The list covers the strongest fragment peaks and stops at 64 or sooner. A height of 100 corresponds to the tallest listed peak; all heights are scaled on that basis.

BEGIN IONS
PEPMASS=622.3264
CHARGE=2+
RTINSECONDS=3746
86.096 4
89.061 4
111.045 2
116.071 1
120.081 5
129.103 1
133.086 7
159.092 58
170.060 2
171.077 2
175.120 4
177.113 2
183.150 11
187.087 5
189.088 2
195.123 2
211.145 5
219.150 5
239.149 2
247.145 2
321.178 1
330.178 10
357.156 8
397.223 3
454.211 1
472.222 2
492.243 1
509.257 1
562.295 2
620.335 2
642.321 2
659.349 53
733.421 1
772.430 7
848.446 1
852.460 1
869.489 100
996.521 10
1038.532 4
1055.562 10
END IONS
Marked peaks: 175.120: y1 +R, 562.295: y5, 659.349: y6 +P, 330.178: y6++, 772.430: y7 +L, 869.489: y8 +P, 1055.562: y9 +W, 189.088: b2 +ST, 472.222: b4 +WP, 642.321: y6-NH3, 321.178: y6-H2O++, 852.460: y8-NH3, 1038.532: y9-NH3, 171.077: b2-H2O, 357.156: b3-H2O, 454.211: b4-H2O, 183.150: internal PL-CO, 211.145: internal PL, 397.223: internal WPL, 86.096: imm(L/I), 159.092: imm(W)
Peptide matches:
* STWPLPSATQR 99%
Calculated monoisotopic mass: 1242.6357 Da | Matched intensity: 84% | Bond coverage: 6 of 10 | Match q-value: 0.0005 | Protein's organism: Homo sapiens | Observed mass: 1242.638 Da | Order taken from the database: S1-T2, S7-Q10

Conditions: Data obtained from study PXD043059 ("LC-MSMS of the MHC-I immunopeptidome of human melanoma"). Sample origin: Homo sapiens. Conditions of this sample: extract: MHC class I immunoprecipitated peptides. Proteolytic digestion was not part of the sample preparation. What were the spectra measured on? orbitrap.